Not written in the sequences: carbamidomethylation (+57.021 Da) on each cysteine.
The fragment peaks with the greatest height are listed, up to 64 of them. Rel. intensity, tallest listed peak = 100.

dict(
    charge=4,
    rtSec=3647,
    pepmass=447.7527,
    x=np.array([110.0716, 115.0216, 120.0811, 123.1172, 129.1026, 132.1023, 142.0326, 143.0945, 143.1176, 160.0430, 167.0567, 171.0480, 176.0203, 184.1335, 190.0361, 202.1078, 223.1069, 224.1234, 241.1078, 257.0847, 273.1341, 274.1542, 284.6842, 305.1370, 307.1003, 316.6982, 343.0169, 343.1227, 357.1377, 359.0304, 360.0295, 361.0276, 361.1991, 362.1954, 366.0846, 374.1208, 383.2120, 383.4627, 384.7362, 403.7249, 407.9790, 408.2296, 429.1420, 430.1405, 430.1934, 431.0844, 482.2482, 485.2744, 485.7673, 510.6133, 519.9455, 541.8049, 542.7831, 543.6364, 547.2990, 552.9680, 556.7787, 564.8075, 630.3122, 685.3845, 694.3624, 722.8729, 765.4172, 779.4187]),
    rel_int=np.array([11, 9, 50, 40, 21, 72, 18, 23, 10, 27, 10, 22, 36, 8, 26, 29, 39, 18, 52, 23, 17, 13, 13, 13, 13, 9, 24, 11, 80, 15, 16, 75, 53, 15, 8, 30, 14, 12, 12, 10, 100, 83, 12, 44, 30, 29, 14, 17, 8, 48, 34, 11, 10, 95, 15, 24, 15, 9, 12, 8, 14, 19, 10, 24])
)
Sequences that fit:
1. RFKDLGEEHFKGLVL (confidence 99%)
Modified residues: none
Elemental formula: C83H130N22O22
Monoisotopic mass: 1786.9730 Da
Mass error: +4.9 ppm
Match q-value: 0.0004
Source protein: Albumin (ALB, P02769)
Observed mass: 1786.982 Da
Residues the ladder does not order: R1-D4, G6-H9
Assigned peaks: y1 at 132.10, y10^2 at 564.81, b4 at 547.30, b4^2 at 274.15, b9^2 at 556.78, b10^2 at 630.31, b11^2 at 694.36, b12^2 at 722.87, b12^3 at 482.25, b13^2 at 779.42, b13^3 at 519.95, b14^3 at 552.97, imm H at 110.07, imm F at 120.08

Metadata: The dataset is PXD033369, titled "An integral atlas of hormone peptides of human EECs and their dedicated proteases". Source organism: Homo sapiens. Sample conditions: genotype: wild type. No digest: the peptides were measured without adding a protease. The instrument used was Orbitrap Exploris 480.